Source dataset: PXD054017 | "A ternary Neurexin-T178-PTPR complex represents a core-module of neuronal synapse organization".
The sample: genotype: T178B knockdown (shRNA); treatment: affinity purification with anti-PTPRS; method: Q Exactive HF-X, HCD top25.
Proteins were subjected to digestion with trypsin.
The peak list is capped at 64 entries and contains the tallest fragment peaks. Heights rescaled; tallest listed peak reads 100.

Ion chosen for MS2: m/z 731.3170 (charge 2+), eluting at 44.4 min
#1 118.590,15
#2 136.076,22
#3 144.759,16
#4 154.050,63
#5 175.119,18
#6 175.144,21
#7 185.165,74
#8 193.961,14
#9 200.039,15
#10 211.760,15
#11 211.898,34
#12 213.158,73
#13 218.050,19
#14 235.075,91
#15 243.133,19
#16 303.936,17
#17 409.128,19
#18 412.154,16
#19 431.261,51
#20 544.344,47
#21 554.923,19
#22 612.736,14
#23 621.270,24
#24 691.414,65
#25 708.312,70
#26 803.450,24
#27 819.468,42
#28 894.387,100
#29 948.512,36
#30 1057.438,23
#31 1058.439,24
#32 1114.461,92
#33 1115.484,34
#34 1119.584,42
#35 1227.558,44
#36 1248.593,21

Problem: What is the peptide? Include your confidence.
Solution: SM(ox)LGYWSTQGC(cam)R
Confidence: near certain

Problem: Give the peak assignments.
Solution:
m/z 894.387: y7
m/z 1114.461: y9
m/z 235.075: b2
m/z 708.312: y6
m/z 1227.558: y10
m/z 621.270: y5
m/z 1058.439: y8 isotope
m/z 1057.438: y8
m/z 136.076: Y immonium
m/z 175.119: y1

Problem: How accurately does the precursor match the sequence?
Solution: Taking 731.3161 as the calculated m/z, the error equals +1.2 ppm.

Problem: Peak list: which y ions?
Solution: y1, y5, y6, y7, y8, y9 and y10.

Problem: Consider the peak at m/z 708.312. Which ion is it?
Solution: Assignment for m/z 708.312: y6, i.e. the last 6 residues (STQGCR), charge 1+.